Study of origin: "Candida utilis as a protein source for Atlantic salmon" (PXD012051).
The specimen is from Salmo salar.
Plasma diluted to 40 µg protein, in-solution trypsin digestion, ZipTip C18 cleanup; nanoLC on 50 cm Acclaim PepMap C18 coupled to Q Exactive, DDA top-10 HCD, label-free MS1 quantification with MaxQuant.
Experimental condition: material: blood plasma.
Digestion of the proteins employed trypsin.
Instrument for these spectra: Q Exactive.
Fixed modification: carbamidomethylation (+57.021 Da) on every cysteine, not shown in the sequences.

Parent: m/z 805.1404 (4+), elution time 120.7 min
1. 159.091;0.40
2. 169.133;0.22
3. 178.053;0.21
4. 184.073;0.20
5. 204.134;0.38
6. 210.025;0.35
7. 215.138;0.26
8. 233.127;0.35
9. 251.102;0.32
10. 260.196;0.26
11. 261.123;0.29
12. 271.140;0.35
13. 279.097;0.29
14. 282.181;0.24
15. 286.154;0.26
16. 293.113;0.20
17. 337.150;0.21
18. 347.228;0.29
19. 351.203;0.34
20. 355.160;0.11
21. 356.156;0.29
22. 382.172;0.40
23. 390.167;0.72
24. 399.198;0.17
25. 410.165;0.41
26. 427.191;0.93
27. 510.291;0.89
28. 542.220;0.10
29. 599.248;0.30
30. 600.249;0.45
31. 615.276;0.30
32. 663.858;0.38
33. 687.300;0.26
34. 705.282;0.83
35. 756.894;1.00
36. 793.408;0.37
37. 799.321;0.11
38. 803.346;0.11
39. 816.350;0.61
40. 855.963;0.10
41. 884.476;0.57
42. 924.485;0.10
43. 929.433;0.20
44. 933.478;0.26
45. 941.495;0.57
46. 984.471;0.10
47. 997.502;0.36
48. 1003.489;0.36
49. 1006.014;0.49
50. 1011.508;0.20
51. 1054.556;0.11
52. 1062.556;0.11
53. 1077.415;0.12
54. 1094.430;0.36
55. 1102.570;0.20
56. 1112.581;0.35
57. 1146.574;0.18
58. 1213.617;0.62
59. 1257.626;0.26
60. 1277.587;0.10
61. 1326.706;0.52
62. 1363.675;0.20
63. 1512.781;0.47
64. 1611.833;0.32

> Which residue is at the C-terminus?
K, lysine.

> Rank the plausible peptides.
YDPGSNAPYEIENGVVWLTYRPADYSLK
Certainty: 99%
Next best: none in contention

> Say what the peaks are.
260.196 (y2 +LK), 347.228 (y3 +S), 510.291 (y4 +Y), 793.408 (y7 +PAD), 1112.581 (y9 +YR), 1213.617 (y10 +T), 1326.706 (y11 +L), 663.858 (y11 2+), 1512.781 (y12 +W), 756.894 (y12 2+), 855.963 (y14 2+ +VV), 884.476 (y15 2+ +G), 941.495 (y16 2+ +N), 1006.014 (y17 2+ +E), 1062.556 (y18 2+ +I), 279.097 (b2 +YD), 705.282 (b7), 997.502 (y17-NH3 2+), 1077.415 (b10-NH3), 251.102 (a2), 215.138 (internal LT), 233.127 (internal PY-CO), 261.123 (internal PY), 271.140 (internal NGV), 286.154 (internal VW), 293.113 (internal YE), 356.156 (internal PGSN), 390.167 (internal PYE), 427.191 (internal PGSNA), 159.091 (imm. W)

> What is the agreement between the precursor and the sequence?
The error is -2.5 ppm, given a calculated m/z of 805.1424.